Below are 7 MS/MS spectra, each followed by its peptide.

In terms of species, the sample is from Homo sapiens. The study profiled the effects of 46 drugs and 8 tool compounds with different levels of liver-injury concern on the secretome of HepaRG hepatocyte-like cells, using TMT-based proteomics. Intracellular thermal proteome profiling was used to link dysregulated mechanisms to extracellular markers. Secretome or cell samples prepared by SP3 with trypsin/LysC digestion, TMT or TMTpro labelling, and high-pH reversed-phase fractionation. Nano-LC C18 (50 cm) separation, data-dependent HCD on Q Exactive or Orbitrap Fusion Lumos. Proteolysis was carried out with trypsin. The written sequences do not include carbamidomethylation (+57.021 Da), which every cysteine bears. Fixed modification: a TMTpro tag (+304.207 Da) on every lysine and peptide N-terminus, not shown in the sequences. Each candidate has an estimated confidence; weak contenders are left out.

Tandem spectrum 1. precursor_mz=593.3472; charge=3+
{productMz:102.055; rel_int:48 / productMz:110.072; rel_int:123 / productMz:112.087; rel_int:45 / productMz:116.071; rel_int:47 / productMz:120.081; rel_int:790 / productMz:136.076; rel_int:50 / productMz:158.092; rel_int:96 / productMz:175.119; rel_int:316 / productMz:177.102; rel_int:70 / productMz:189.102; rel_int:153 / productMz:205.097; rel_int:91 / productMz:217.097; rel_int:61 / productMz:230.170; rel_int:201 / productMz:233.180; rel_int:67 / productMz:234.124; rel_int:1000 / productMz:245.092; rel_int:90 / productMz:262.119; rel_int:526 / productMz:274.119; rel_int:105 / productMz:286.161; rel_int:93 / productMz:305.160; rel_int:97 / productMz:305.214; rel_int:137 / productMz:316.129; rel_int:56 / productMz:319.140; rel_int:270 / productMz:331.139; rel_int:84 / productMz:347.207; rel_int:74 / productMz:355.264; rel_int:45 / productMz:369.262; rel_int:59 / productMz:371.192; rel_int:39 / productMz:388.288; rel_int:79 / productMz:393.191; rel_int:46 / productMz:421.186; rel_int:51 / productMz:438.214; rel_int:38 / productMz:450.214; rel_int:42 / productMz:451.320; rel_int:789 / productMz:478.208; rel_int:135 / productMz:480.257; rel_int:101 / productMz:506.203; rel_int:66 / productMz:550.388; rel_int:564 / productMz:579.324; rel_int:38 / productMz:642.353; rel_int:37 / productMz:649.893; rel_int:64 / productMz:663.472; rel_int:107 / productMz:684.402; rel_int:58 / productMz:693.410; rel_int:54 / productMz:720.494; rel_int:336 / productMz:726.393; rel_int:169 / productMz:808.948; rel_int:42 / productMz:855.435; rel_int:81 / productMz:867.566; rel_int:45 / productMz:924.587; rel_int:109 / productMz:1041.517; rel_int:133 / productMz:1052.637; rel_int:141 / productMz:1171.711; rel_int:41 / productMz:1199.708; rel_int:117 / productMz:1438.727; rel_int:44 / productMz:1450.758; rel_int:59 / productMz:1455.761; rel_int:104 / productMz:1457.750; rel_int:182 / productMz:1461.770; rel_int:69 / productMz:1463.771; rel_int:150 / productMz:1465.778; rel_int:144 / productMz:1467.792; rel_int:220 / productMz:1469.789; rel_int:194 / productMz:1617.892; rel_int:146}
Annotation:
| m/z | ion |
|---|---|
| 175.119 | y1 |
| 480.257 | y4 |
| 579.324 | y5 |
| 726.393 | y6 |
| 855.435 | y7 |
| 1041.517 | y8 |
| 369.262 | b1^2 |
| 1052.637 | b3 |
| 1199.708 | b4 |
| 649.893 | b5^2 |
| 693.410 | b6^2 |
| 158.092 | y1-17 |
| 305.160 | y2-17 |
| 684.402 | b6-18^2 |
| 1171.711 | a4 |
| 102.055 | imm E |
| 112.087 | imm R-17 |
| 120.081 | imm F |
| 305.214 | whole tag |
ID: KWEFVSAFR
Assignment confidence: 0.99
Modifications: only the fixed ones; Precursor error: +1.4 ppm; Backbone bonds with an ion: 7 of 8; From protein: Aldehyde oxidase (AOX1, Q06278); Location: 421-429; Neutral mass: 1777.020 Da

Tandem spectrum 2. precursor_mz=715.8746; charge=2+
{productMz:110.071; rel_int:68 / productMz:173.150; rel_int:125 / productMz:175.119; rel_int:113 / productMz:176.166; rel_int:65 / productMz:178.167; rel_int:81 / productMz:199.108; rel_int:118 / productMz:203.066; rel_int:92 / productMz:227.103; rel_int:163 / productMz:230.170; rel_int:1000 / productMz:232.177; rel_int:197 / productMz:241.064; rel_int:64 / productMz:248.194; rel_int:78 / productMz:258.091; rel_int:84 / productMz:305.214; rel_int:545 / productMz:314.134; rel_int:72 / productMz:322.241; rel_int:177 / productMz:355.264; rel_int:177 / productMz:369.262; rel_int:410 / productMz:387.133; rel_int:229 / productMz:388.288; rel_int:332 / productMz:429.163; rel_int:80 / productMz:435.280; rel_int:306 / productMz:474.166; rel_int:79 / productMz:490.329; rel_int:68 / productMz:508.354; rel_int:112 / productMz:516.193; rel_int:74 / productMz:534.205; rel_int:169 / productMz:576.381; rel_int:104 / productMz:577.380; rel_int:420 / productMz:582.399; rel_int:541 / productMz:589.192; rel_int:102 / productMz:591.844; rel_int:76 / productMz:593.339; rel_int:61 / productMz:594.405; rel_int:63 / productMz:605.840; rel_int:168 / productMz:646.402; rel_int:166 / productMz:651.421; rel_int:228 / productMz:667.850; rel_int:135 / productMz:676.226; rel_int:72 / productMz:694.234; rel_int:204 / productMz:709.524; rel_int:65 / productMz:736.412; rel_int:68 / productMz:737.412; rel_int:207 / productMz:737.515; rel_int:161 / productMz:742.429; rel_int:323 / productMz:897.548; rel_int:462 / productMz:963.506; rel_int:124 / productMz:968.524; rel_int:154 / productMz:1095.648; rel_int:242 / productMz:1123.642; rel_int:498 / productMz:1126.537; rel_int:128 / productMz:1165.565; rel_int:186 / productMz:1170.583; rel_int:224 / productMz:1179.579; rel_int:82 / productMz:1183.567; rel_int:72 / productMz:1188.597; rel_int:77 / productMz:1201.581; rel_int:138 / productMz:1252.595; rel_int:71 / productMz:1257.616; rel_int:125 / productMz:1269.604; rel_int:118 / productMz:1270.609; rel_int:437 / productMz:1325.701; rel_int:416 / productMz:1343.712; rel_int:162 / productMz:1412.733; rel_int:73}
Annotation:
| m/z | ion |
|---|---|
| 534.205 | y5 |
| 694.234 | y6 |
| 737.515 | b1 |
| 897.548 | b2 |
| 1123.642 | b4 |
| 605.840 | b5^2 |
| 1325.701 | b6 |
| 203.066 | y2-18 |
| 516.193 | y5-18 |
| 676.226 | y6-18 |
| 709.524 | a1 |
| 1095.648 | a4 |
| 305.214 | whole tag |
ID: KCPESDS
Assignment confidence: 0.98
Modifications: only the fixed ones; Precursor error: -1.5 ppm; Backbone bonds with an ion: 5 of 6; From protein: tRNA (adenine(58)-N(1))-methyltransferase non-catalytic subunit TRM6 (TRMT6, Q9UJA5); Location: 491-497; Neutral mass: 1429.735 Da

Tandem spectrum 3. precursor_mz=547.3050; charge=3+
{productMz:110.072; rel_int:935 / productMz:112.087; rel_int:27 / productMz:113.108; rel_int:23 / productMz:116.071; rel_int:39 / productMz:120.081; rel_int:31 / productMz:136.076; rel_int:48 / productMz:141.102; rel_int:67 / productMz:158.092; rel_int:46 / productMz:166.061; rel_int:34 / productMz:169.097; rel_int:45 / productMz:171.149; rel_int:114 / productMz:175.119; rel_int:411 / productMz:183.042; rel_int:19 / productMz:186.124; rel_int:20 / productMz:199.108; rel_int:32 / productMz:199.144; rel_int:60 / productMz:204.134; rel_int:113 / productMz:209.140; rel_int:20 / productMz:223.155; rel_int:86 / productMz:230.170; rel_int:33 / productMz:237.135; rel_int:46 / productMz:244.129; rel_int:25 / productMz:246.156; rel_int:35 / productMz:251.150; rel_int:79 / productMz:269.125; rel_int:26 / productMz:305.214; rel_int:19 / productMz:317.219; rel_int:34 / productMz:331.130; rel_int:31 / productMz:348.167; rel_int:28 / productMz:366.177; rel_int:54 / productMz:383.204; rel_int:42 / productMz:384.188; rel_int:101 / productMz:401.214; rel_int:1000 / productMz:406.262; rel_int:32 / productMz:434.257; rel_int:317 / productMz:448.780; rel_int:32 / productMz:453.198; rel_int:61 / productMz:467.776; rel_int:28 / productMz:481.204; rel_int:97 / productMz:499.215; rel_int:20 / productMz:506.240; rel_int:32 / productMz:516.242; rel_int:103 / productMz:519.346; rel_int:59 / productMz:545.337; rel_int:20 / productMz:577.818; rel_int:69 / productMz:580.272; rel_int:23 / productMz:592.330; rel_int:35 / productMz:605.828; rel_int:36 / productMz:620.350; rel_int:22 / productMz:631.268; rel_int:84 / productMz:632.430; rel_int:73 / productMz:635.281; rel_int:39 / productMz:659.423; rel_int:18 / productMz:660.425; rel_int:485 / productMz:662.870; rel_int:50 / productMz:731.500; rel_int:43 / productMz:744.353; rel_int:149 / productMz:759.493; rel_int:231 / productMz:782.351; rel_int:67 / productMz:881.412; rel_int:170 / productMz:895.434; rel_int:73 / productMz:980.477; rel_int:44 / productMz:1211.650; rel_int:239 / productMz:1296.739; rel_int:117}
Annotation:
| m/z | ion |
|---|---|
| 175.119 | y1 |
| 401.214 | y3 |
| 516.242 | y4 |
| 631.268 | y5 |
| 744.353 | y6 |
| 881.412 | y7 |
| 980.477 | y8 |
| 434.257 | b1 |
| 660.425 | b3 |
| 759.493 | b4 |
| 448.780 | b5^2 |
| 620.350 | b8^2 |
| 158.092 | y1-17 |
| 383.204 | y3-18 |
| 384.188 | y3-17 |
| 499.215 | y4-17 |
| 406.262 | a1 |
| 519.346 | a2 |
| 632.430 | a3 |
| 731.500 | a4 |
| 209.140 | internal VH-28 |
| 223.155 | internal HL-28 |
| 237.135 | internal VH |
| 251.150 | internal HL |
| 366.177 | internal HLD |
| 481.204 | internal HLDD |
| 110.072 | imm H |
| 112.087 | imm R-17 |
| 305.214 | whole tag |
ID: ELLVHLDDPER
Assignment confidence: 0.99
Modifications: only the fixed ones; Precursor error: +1.8 ppm; Backbone bonds with an ion: 8 of 10; From protein: Dynein axonemal assembly factor 5 (DNAAF5, Q86Y56); Location: 793-803; Neutral mass: 1638.893 Da

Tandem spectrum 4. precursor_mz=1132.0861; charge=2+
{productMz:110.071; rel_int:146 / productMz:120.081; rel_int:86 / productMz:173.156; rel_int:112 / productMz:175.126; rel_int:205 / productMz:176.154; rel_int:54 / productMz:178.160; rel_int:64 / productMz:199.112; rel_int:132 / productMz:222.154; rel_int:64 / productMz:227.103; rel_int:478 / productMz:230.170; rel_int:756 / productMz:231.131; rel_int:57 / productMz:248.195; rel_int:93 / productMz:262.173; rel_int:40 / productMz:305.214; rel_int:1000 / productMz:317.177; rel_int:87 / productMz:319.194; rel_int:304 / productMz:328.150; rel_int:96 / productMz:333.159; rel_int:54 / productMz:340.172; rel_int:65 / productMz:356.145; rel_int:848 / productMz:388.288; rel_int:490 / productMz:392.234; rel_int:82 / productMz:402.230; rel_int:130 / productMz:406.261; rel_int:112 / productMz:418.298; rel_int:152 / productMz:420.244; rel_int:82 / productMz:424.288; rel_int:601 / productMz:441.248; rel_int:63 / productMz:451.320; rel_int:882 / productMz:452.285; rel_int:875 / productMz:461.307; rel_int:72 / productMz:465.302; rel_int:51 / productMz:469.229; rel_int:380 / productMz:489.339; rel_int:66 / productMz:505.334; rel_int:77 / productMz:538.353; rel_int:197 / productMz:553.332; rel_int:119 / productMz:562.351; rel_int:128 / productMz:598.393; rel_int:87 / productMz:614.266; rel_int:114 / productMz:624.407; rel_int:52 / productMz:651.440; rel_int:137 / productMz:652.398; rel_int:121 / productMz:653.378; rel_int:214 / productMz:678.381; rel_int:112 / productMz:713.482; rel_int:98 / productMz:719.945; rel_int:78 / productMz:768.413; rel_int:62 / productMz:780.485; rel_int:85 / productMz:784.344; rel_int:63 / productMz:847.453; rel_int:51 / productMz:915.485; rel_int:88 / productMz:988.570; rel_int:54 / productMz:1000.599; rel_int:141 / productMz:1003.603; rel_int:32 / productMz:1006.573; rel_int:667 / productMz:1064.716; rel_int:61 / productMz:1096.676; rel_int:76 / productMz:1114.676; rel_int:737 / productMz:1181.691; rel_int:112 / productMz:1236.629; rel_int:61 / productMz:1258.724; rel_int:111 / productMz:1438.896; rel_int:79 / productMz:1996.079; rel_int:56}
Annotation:
| m/z | ion |
|---|---|
| 451.320 | y1 |
| 653.378 | y3 |
| 768.413 | y4 |
| 915.485 | y5 |
| 452.285 | b1 |
| 678.381 | b3 |
| 424.288 | a1 |
| 469.229 | internal PELE |
| 120.081 | imm F |
| 305.214 | whole tag |
ID: FPELEAEDIFDSDK
Assignment confidence: 0.90
Modifications: only the fixed ones; Precursor error: +1.0 ppm; Backbone bonds with an ion: 6 of 13; From protein: Calmin (CLMN, Q96JQ2); Location: 290-303; Neutral mass: 2262.158 Da

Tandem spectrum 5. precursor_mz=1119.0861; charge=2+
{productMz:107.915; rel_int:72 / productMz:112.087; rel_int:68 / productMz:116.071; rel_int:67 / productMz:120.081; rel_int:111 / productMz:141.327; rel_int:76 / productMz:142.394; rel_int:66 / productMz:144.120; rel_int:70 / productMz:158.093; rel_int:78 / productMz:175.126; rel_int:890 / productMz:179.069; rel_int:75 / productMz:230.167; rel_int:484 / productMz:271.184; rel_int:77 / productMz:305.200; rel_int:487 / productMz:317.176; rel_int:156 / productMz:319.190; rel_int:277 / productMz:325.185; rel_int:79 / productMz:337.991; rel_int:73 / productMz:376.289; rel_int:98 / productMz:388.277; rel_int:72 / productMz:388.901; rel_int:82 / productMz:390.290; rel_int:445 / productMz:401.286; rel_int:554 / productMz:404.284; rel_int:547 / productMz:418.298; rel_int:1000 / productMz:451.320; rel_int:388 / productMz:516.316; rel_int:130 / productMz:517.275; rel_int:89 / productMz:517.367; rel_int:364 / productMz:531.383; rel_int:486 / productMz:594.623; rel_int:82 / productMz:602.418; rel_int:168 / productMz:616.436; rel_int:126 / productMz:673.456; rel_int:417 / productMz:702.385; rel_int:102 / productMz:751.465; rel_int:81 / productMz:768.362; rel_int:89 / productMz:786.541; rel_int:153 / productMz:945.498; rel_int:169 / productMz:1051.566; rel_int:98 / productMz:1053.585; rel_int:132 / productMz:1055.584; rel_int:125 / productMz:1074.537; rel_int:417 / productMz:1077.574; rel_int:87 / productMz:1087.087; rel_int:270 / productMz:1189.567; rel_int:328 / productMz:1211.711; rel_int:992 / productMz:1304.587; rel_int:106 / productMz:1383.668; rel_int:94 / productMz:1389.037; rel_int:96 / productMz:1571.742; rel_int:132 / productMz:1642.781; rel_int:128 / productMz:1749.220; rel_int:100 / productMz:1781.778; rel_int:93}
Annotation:
| m/z | ion |
|---|---|
| 401.286 | y3 |
| 516.316 | y4 |
| 945.498 | y9 |
| 1074.537 | y10 |
| 1189.567 | y11 |
| 1304.587 | y12 |
| 418.298 | b1 |
| 531.383 | b2 |
| 602.418 | b3 |
| 673.456 | b4 |
| 786.541 | b5 |
| 158.093 | y1-17 |
| 1571.742 | y15-64 |
| 1642.781 | y16-64 |
| 1087.087 | precursor-64^2 |
| 112.087 | imm R-17 |
ID: LLAALM[Oxidation]DDEVGSGEDLLR
Assignment confidence: 0.99
Modifications: oxidation on M6; Precursor error: -0.2 ppm; Backbone bonds with an ion: 11 of 17; From protein: Talin-2 (TLN2, Q9Y4G6); Location: 596-613; Neutral mass: 2236.158 Da

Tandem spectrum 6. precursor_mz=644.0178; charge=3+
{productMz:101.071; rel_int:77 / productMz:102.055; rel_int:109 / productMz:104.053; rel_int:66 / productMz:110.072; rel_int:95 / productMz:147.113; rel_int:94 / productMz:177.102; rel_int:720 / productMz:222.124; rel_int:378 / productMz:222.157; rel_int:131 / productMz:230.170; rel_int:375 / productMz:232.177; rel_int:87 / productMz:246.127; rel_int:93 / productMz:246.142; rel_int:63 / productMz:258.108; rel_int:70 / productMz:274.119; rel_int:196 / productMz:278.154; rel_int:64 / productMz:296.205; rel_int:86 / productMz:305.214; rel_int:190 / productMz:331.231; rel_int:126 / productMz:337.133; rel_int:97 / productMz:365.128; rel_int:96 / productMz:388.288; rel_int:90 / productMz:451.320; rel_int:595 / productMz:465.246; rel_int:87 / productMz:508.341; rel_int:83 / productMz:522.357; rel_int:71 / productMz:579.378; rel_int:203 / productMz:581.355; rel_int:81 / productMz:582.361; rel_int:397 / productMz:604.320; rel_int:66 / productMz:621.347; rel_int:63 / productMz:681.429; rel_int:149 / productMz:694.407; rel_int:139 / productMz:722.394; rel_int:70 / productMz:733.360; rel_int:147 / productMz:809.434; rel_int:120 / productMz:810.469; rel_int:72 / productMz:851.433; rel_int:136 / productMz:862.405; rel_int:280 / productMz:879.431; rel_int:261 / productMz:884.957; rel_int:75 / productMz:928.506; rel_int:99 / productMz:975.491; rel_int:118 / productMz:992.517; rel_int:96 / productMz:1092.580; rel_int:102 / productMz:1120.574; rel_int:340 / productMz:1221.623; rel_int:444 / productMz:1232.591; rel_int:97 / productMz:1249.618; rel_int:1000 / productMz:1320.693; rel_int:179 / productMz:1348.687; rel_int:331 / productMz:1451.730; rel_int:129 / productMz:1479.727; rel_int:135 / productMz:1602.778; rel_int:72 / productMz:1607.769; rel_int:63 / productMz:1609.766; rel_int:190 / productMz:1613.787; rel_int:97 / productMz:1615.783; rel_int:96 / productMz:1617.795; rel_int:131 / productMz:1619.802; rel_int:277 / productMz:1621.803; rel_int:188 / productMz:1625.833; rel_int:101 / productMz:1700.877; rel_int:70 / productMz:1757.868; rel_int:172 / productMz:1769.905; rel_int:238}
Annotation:
| m/z | ion |
|---|---|
| 451.320 | y1 |
| 582.361 | y2 |
| 681.429 | y3 |
| 810.469 | y4 |
| 465.246 | b1 |
| 621.347 | b2 |
| 879.431 | b4 |
| 992.517 | b5 |
| 1120.574 | b6 |
| 1249.618 | b7 |
| 1348.687 | b8 |
| 1479.727 | b9 |
| 604.320 | b2-17 |
| 733.360 | b3-17 |
| 862.405 | b4-17 |
| 975.491 | b5-17 |
| 1232.591 | b7-17 |
| 722.394 | a3 |
| 851.433 | a4 |
| 1092.580 | a6 |
| 1221.623 | a7 |
| 1320.693 | a8 |
| 1451.730 | a9 |
| 101.071 | imm Q |
| 102.055 | imm E |
| 104.053 | imm M |
| 305.214 | whole tag |
ID: CREEIQEVMK
Assignment confidence: 0.99
Modifications: only the fixed ones; Precursor error: +0.3 ppm; Backbone bonds with an ion: 8 of 9; From protein: Ultra-long-chain fatty acid omega-hydroxylase (CYP4F22, Q6NT55); Location: 361-370; Neutral mass: 1929.032 Da

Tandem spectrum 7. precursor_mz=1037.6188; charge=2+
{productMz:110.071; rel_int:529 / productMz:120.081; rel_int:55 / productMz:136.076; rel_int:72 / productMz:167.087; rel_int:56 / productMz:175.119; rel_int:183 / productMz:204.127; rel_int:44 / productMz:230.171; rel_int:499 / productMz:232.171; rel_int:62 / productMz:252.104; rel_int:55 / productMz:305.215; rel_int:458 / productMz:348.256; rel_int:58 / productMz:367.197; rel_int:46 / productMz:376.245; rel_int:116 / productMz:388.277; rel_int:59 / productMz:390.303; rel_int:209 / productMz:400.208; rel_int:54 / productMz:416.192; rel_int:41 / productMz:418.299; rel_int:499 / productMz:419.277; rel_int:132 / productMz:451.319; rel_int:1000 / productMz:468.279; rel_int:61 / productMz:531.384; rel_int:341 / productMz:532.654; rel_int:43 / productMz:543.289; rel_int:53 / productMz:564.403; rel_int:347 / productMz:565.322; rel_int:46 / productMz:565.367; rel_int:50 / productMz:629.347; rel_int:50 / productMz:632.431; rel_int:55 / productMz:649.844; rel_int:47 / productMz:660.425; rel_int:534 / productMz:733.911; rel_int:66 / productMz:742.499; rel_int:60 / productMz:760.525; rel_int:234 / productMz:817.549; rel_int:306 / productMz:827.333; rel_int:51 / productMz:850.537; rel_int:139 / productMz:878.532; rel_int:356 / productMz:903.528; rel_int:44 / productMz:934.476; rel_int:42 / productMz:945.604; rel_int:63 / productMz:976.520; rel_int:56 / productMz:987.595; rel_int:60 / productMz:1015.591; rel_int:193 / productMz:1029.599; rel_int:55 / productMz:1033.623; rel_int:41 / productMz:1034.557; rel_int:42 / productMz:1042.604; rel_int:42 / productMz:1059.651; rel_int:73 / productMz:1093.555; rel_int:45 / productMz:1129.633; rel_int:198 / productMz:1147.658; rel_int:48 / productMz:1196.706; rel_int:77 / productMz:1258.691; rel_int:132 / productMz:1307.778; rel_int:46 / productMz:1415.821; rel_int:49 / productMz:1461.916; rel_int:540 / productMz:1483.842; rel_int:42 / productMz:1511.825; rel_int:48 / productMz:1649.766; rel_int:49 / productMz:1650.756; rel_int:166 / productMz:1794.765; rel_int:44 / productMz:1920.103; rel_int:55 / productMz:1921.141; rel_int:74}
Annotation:
| m/z | ion |
|---|---|
| 451.319 | y1 |
| 564.403 | y2 |
| 760.525 | y4 |
| 817.549 | y5 |
| 945.604 | y6 |
| 1059.651 | y7 |
| 1196.706 | y8 |
| 418.299 | b1 |
| 531.384 | b2 |
| 660.425 | b3 |
| 878.532 | b5 |
| 1015.591 | b6 |
| 1129.633 | b7 |
| 565.322 | b7^2 |
| 629.347 | b8^2 |
| 390.303 | a1 |
| 632.431 | a3 |
| 850.537 | a5 |
| 987.595 | a6 |
| 110.071 | imm H |
| 120.081 | imm F |
| 305.215 | whole tag |
ID: LLEAFHNQGPVIK
Assignment confidence: 0.99
Modifications: only the fixed ones; Precursor error: -0.1 ppm; Backbone bonds with an ion: 10 of 12; From protein: Small ribosomal subunit protein uS7m (MRPS7, Q9Y2R9); Location: 209-221; Neutral mass: 2073.223 Da